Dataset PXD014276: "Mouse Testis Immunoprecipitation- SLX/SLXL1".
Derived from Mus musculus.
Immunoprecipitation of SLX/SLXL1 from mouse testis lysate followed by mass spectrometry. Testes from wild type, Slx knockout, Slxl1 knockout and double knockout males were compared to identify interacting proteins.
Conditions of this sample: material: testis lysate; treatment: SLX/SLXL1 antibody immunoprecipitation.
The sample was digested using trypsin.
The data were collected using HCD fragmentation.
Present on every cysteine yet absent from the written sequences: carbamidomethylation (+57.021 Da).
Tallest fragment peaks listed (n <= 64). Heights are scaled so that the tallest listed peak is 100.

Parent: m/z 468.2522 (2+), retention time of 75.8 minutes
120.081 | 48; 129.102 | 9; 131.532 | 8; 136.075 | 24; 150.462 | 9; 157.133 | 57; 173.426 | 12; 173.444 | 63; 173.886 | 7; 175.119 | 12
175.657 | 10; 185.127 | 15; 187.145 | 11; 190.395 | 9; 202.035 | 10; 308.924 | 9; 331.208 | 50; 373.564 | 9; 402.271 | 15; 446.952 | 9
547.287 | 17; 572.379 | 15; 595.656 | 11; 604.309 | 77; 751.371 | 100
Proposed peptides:
* ALFGTDGVR, probability 0.99
Chemical formula: C41H66N12O13
Monoisotopic mass: 934.4872 Da
Error: +2.8 ppm
Backbone bonds with an ion: 5 of 8
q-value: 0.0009
Taxon: Mus musculus
Order not fixed by the main ion series: A1-L2, T5-D6, G7-V8
Annotation: 175.12 (y1+); 331.21 (y3+); 547.29 (y5+); 604.31 (y6+); 751.37 (y7+); 185.13 (b2+); 157.13 (a2+); 120.08 (imm. F)